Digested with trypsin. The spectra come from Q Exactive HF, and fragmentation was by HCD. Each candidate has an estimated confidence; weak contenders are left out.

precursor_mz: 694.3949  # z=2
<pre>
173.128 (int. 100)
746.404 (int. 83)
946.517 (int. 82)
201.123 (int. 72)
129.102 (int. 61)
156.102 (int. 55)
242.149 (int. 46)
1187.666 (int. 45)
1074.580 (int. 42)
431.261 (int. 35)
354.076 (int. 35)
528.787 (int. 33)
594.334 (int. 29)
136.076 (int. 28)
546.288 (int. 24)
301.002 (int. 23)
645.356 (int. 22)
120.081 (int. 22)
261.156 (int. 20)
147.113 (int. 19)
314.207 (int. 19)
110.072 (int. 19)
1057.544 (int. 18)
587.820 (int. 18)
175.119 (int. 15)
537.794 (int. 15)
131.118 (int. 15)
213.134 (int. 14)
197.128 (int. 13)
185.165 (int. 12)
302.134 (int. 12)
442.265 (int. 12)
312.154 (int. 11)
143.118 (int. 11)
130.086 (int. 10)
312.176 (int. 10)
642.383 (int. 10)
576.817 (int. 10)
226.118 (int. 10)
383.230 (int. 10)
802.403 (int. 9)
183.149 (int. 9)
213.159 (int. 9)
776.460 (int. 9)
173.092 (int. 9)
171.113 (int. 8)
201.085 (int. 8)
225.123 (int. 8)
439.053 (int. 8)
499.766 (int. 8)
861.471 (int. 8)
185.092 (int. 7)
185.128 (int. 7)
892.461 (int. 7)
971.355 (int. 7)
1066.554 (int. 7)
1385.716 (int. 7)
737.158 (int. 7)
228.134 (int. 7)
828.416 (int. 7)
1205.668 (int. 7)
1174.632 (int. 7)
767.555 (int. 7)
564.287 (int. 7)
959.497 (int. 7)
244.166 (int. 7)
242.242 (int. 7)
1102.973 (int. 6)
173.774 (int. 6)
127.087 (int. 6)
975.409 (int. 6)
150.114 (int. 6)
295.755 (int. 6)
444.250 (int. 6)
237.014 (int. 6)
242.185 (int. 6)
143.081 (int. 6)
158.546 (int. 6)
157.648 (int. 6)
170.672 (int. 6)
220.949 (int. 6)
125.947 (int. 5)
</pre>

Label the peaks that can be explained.
147.113 y1 +K, 261.156 y2 +N, 431.261 y4 +GL, 546.288 y5 +D, 645.356 y6 +V, 746.404 y7 +T, 946.517 y8 +K[Lactyl], 1074.580 y9 +Q, 537.794 y9^2+, 1187.666 y10 +L, 594.334 y10^2+, 201.123 b2 +SI, 314.207 b3 +L, 442.265 b4 +Q, 642.383 b5 +K[Lactyl], 129.102 y1-H2O, 130.086 y1-NH3, 1057.544 y9-NH3, 528.787 y9-H2O^2+, 173.128 a2, 143.118 internal GL-CO, 171.113 internal GL, 228.134 internal LN, 242.149 internal LQ

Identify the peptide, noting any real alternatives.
{"SILQK[Lactyl]TVDGLNK": "high, 90%"}

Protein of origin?
Trifunctional purine biosynthetic protein adenosine-3 (LOC113209951, A0A9C6U940, Frankliniella occidentalis), residues 257 to 268 (other genes whose proteins hold it: 1).

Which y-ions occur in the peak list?
y1, y2, y4, y5, y6, y7, y8, y9 and y10.